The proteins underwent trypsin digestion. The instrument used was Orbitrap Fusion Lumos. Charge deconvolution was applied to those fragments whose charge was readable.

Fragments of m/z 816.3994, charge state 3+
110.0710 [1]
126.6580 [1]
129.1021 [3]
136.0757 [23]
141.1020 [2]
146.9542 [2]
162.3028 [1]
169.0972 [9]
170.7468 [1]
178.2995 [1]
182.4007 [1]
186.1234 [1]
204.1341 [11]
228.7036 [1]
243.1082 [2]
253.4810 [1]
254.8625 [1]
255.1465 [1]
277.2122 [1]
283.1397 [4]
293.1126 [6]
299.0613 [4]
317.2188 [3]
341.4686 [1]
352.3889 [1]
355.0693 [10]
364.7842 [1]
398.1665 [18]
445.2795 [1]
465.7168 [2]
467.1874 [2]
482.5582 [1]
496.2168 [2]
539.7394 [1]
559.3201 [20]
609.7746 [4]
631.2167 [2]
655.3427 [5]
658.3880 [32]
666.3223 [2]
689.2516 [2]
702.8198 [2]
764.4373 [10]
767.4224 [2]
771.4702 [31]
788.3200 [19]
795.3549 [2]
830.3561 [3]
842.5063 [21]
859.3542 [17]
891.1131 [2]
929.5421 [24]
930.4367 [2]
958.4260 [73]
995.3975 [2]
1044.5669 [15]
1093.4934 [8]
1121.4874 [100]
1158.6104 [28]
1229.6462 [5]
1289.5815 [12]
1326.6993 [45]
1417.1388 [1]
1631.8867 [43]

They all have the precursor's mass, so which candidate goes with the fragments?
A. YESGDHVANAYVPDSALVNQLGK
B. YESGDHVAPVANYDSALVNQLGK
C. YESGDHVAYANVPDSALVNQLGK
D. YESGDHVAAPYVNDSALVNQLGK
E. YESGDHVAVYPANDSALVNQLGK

E
Matching the b and y ions to the spectrum gives 13 for A, 13 for B, 13 for C, 15 for D and 20 for E.

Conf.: 99%
Peak identities: 1121.4874 = b10+, 958.4260 = b9+, 1326.6993 = y13+, 658.3880 = y6+, 771.4702 = y7+, 1158.6104 = y11+, 929.5421 = y9+, 136.0757 = imm. Y, 842.5063 = y8+, 559.3201 = y5+, 788.3200 = b7+, 398.1665 = PAND internal, 859.3542 = b8+, 1044.5669 = y10+, 1289.5815 = b12+, 204.1341 = y2+, 169.0972 = PA internal, 1093.4934 = a10+, 293.1126 = b2+, 655.3427 = y13-NH3++, 1229.6462 = y12+, 609.7746 = b11++, 283.1397 = PAN internal, 129.1021 = y1-H2O+, 830.3561 = b16-NH3++, 317.2188 = y3+, 930.4367 = a9+, 141.1020 = PA-CO internal, 243.1082 = NQ internal, 689.2516 = b6+, 186.1234 = y2-H2O+, 445.2795 = y4+, 110.0710 = imm. H